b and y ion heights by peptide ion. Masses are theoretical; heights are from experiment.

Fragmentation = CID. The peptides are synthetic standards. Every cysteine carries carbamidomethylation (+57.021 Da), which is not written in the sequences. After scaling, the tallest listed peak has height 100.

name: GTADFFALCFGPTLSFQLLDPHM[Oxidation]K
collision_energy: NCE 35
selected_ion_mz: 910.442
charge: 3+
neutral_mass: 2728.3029
#mz	Intensity %	label
294.148	2	y2
322.147	1	y5++
345.140	3	b4
431.207	1	y3
435.231	2	y7++
492.209	12	b5
499.260	1	y8++
528.260	32	y4
572.795	1	y9++
616.311	2	y10++
639.277	12	b6
643.287	9	y5
672.853	1	y11++
710.314	13	b7
723.376	1	y12++
756.371	4	y6
800.414	56	y14++
823.398	19	b8
869.455	4	y7
873.948	41	y15++
953.963	80	y16++
983.429	10	b9
997.514	2	y8
1010.505	75	y17++
1046.024	100	y18++
1119.558	69	y19++
1130.498	15	b10
1144.582	2	y9
1187.519	6	b11
1193.092	44	y20++
1218.588	4	b22++
1231.614	5	y10
1250.606	20	y21++
1284.572	1	b12
1286.124	7	y22++
1292.106	1	b23++
1336.648	1	y23++
1344.698	1	y11
1385.620	1	b13
1445.746	1	y12
1498.703	1	b14
1542.798	2	y13
1585.736	1	b15
1599.820	1	y14
1732.804	1	b16
1746.888	1	y15
1860.863	1	b17
1906.919	1	y16
1973.947	1	b18

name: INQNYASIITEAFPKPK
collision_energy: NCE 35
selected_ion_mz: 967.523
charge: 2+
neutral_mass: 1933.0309
#mz	Intensity %	label
356.193	5	b3
372.261	6	y3
459.258	2	y8++
469.313	31	y4
470.236	4	b4
572.342	1	y10++
616.382	51	y5
633.299	12	b5
651.377	6	y12++
687.419	45	y6
704.336	16	b6
732.909	6	y13++
791.368	10	b7
816.461	26	y7
845.944	9	b15++
853.959	43	y15++
894.470	18	b16++
904.452	26	b8
910.981	26	y16++
917.509	79	y8
1017.536	8	b9
1030.593	95	y9
1118.584	5	b10
1143.677	34	y10
1230.709	92	y11
1247.627	7	b11
1301.746	100	y12
1318.664	15	b12
1464.810	21	y13
1465.732	26	b13
1562.785	3	b14
1578.853	23	y14
1690.880	12	b15
1706.911	2	y15
1787.933	7	b16
1820.954	1	y16

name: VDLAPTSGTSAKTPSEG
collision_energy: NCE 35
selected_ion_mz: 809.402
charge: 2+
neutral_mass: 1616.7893
#mz	Intensity %	label
292.114	1	y3
328.187	12	b3
389.167	24	y4
399.224	14	b4
439.217	1	y9++
467.727	1	y10++
490.214	14	y5
496.277	1	b5
511.243	1	y11++
561.767	1	y12++
564.798	1	b12++
597.324	3	b6
610.294	96	y13++
615.322	1	b13++
618.309	19	y6
645.812	25	y14++
663.849	1	b14++
684.356	6	b7
689.346	12	y7
702.354	13	y15++
707.365	5	b15++
741.378	3	b8
759.868	2	y16++
771.886	18	b16++
776.378	14	y8
842.425	5	b9
877.426	7	y9
929.457	4	b10
934.448	17	y10
1000.495	10	b11
1021.480	10	y11
1122.527	4	y12
1128.589	18	b12
1219.580	100	y13
1229.637	51	b13
1290.617	5	y14
1326.690	1	b14
1403.701	1	y15
1413.722	2	b15
1518.728	1	y16

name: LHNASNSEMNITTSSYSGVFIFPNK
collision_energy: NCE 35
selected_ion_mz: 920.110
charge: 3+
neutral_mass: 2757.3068
#mz	Intensity %	label
261.156	1	y2
262.135	1	b5++
358.208	42	y3
365.193	1	b3
383.218	1	y6++
427.194	1	b8++
436.230	1	b4
461.263	1	y8++
492.714	1	b9++
505.277	100	y4
523.262	1	b5
549.735	3	b10++
586.311	1	y10++
606.277	8	b11++
618.361	15	y5
629.827	1	y11++
637.305	1	b6
656.801	6	b12++
673.343	1	y12++
707.325	3	b13++
724.337	5	b7
750.841	8	b14++
765.429	45	y6
794.357	13	b15++
830.933	3	y15++
853.380	8	b8
864.498	11	y7
875.889	26	b16++
947.915	6	b18++
953.474	2	y17++
984.420	5	b9
1008.551	41	y9
1017.996	1	y18++
1098.463	5	b10
1171.615	23	y10
1197.568	1	y22++
1211.547	11	b11
1249.586	2	b23++
1254.589	1	y23++
1258.647	18	y11
1306.608	10	b24++
1312.595	3	b12
1345.679	11	y12
1413.643	2	b13
1446.726	5	y13
1500.675	1	b14
1547.774	6	y14
1587.707	1	b15
1660.858	1	y15
1750.770	1	b16
1774.901	1	y16
1837.802	1	b17
1894.824	1	b18
1905.942	1	y17
1993.892	1	b19

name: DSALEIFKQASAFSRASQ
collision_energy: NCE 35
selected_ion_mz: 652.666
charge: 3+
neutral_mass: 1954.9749
#mz	Intensity %	label
203.066	1	b2
234.108	6	y2
274.103	1	b3
305.146	2	y3
348.177	5	y6++
383.696	1	y7++
387.187	2	b4
427.212	2	y8++
452.742	1	b8++
461.247	14	y4
516.230	8	b5
516.772	8	b9++
526.760	1	y10++
548.279	25	y5
552.290	15	b10++
595.806	20	b11++
629.314	5	b6
631.325	19	b12++
664.341	5	y12++
695.347	45	y6
704.859	17	b13++
720.883	6	y13++
748.375	19	b14++
766.384	15	y7
776.383	10	b7
785.405	8	y14++
826.426	28	b15++
841.947	4	y15++
853.416	12	y8
861.944	75	b16++
877.465	1	y16++
904.477	2	b8
905.460	100	b17++
920.981	1	y17++
924.453	1	y9
1032.536	2	b9
1103.573	3	b10
1190.605	1	b11
1261.642	3	b12
1408.711	1	b13

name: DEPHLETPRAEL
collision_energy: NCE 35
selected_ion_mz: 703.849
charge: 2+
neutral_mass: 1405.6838
#mz	Intensity %	label
245.077	1	b2
261.145	1	y2
332.182	1	y3
342.130	1	b3
361.161	1	b6++
408.217	1	y7++
460.211	1	b8++
479.188	6	b4
488.283	1	y4
533.288	14	y9++
538.262	12	b9++
581.814	100	y10++
585.336	12	y5
592.273	9	b5
638.302	10	b11++
646.336	8	y11++
686.383	20	y6
721.315	7	b6
815.426	28	y7
822.363	5	b7
919.416	1	b8
928.510	25	y8
1065.569	5	y9
1075.517	1	b9
1146.554	1	b10
1162.621	3	y10
1275.596	1	b11
1291.664	1	y11

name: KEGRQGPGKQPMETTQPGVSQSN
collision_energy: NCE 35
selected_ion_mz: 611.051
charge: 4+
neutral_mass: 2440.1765
#mz	Intensity %	label
200.447	1	b5+++
219.454	1	b6+++
220.093	7	y2
236.137	1	b4++
258.145	1	b2
300.167	1	b5++
313.510	4	b9+++
315.166	1	b3
328.677	1	b6++
348.151	6	y3
356.197	2	b10+++
377.204	1	b7++
388.548	1	b11+++
405.714	1	b8++
432.228	2	b12+++
435.183	80	y4
469.762	3	b9++
471.267	1	b4
508.924	3	b14+++
533.791	2	b10++
534.252	3	y5
582.318	5	b11++
591.273	9	y6
599.326	5	b5
617.644	4	b17+++
647.838	2	b12++
656.347	1	b6
669.674	10	b19+++
688.326	100	y7
709.680	1	y20+++
712.359	3	b13++
728.687	1	y21+++
753.400	1	b7
762.883	3	b14++
810.422	1	b8
813.407	7	b15++
816.385	6	y8
816.388	6	y15++
877.436	23	b16++
893.425	1	y17++
917.432	1	y9
921.936	1	y18++
938.517	1	b9
954.473	7	b18++
985.965	1	y19++
1004.007	3	b19++
1018.480	1	y10
1047.523	1	b20++
1066.575	1	b10
1092.527	1	y21++
1111.553	1	b21++
1147.523	1	y11
1163.628	1	b11
1278.563	1	y12

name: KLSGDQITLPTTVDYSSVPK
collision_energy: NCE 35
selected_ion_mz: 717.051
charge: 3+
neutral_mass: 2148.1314
#mz	Intensity %	label
242.186	1	b2
244.166	23	y2
251.137	1	b5++
259.153	1	y5++
315.166	1	b6++
329.218	1	b3
343.234	7	y3
386.240	1	b4
398.198	1	y7++
422.232	6	b8++
430.266	8	y4
447.732	3	y8++
478.774	17	b9++
498.256	2	y9++
501.267	3	b5
517.298	9	y5
527.301	3	b10++
577.824	5	b11++
597.306	77	y11++
628.348	14	b12++
629.325	7	b6
653.848	16	y12++
677.882	13	b13++
680.361	13	y6
704.372	1	y13++
735.396	10	b14++
742.409	8	b7
760.914	1	y14++
795.388	46	y7
816.928	10	b15++
843.457	21	b8
860.444	16	b16++
882.457	1	y16++
894.457	29	y8
903.960	13	b17++
910.967	1	y17++
953.494	100	b18++
954.483	48	y18++
956.541	96	b9
995.504	8	y9
1002.020	7	b19++
1053.594	1	b10
1096.552	5	y10
1154.642	2	b11
1193.605	40	y11
1255.689	1	b12
1306.689	1	y12
1354.758	1	b13
1407.737	1	y13
1469.785	1	b14
1648.879	1	y15

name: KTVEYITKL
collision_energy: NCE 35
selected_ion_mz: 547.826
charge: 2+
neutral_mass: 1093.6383
#mz	Intensity %	label
230.150	8	b2
260.197	5	y2
311.166	1	b5++
329.218	1	b3
361.245	15	y3
367.708	1	b6++
418.232	1	b7++
458.261	5	b4
474.329	5	y4
482.279	100	b8++
483.779	1	y8++
621.324	4	b5
637.392	7	y5
734.408	16	b6
766.435	5	y6
835.456	20	b7
865.503	10	y7
963.551	10	b8
966.551	26	y8

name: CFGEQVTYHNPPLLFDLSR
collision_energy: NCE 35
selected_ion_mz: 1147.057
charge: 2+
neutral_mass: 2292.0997
#mz	Intensity %	label
365.128	1	b3
375.235	8	y3
490.262	4	y4
494.170	2	b4
529.306	2	y9++
561.737	1	b9++
586.327	2	y10++
622.229	1	b5
637.330	4	y5
667.285	1	b11++
721.297	1	b6
736.388	3	y12++
750.414	3	y6
772.354	4	b13++
822.345	1	b7
836.446	1	y14++
863.499	1	y7
900.476	6	y15++
902.430	3	b15++
960.551	11	y8
985.408	5	b8
993.508	3	y17++
1016.485	5	b17++
1057.604	100	y9
1060.001	5	b18++
1122.467	16	b9
1171.647	24	y10
1236.510	42	b10
1308.706	21	y11
1333.563	1	b11
1430.616	2	b12
1471.769	7	y12
1543.700	1	b13
1572.817	12	y13
1656.784	2	b14
1671.885	3	y14
1799.944	1	y15
1803.852	2	b15
1918.879	3	b16
1986.008	1	y17

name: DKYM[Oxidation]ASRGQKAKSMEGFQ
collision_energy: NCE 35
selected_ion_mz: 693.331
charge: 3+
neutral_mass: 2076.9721
#mz	Intensity %	label
204.100	1	b3++
244.129	4	b2
294.145	3	y2
313.136	1	b5++
351.166	2	y3
407.193	4	b3
434.703	1	b7++
449.210	1	y8++
463.213	1	b8++
480.209	2	y4
513.258	1	y9++
527.243	2	b9++
554.228	1	b4
577.287	4	y10++
591.290	8	b10++
611.249	5	y5
625.265	4	b5
626.809	7	b11++
683.848	1	y12++
698.281	1	y6
712.297	1	b6
727.364	5	y13++
734.372	1	b13++
762.883	13	y14++
799.893	9	b14++
826.376	4	y7
836.401	20	y15++
864.414	20	b15++
868.398	4	b7
892.925	13	b16++
897.413	6	y8
917.932	54	y16++
925.420	7	b8
966.459	100	b17++
1025.508	1	y9
1053.478	2	b9
1153.567	1	y10
1181.573	1	b10
1210.589	1	y11
1252.610	1	b11
1366.690	1	y12
1380.705	1	b12
1467.737	1	b13
1671.794	1	y15

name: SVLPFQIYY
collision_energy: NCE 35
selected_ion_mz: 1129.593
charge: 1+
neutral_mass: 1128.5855
#mz	Intensity %	label
345.145	1	y2
397.245	1	b4
458.229	4	y3
544.313	2	b5
586.287	2	y4
672.372	13	b6
733.356	1	y5
785.456	59	b7
830.408	100	y6
943.492	40	y7
948.519	53	b8
1042.561	1	y8